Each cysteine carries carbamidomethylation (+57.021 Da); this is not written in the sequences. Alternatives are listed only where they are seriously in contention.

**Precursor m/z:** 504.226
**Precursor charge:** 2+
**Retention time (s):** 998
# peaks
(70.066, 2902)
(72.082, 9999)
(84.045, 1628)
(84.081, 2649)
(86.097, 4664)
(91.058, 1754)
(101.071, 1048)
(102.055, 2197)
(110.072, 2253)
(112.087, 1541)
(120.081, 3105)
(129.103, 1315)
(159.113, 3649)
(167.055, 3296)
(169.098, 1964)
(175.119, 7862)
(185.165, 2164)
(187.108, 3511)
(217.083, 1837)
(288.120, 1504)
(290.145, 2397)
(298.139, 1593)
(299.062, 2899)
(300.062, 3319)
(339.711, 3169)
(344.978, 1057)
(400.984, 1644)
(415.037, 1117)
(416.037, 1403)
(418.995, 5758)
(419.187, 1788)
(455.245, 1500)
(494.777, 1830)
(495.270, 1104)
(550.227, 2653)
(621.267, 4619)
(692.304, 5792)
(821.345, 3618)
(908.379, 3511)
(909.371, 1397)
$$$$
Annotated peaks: y(1) = 175.119 | y(2) = 290.145 | y(3) = 419.187 | y(4) = 550.227 | y(5) = 621.267 | y(6) = 692.304 | y(7) = 821.345 | y(8) = 908.379 | b(2) = 187.108 | b(2)-H2O = 169.098 | b(3)-H2O = 298.139 | a(2) = 159.113 | internal SE = 217.083 | internal SEA = 288.120 | imm(V) = 72.082 | imm(E-H2O) = 84.045 | imm(E) = 102.055 | imm(R-NH3) = 112.087
Interpretation: VSEAAMEDR, almost certain, 99%
Modifications: none
Molecular formula: C39H66N12O17S
Monoisotopic mass: 1006.4390 Da
Bonds covered: 8 of 8
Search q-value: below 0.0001
Source protein: Sulfate adenylyltransferase subunit 2 (cysD, Q0RNX9)
Residues: 290-298
Species: Frankia alni
Neutral mass: 1006.437 Da
Residues the ladder does not order: none

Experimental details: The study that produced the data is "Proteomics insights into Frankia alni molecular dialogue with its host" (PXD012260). Sample organism: Frankia alni ACN14a. Experimental condition: strain: ACN14a. The peptides result from digestion with trypsin. Instrument: Q Exactive.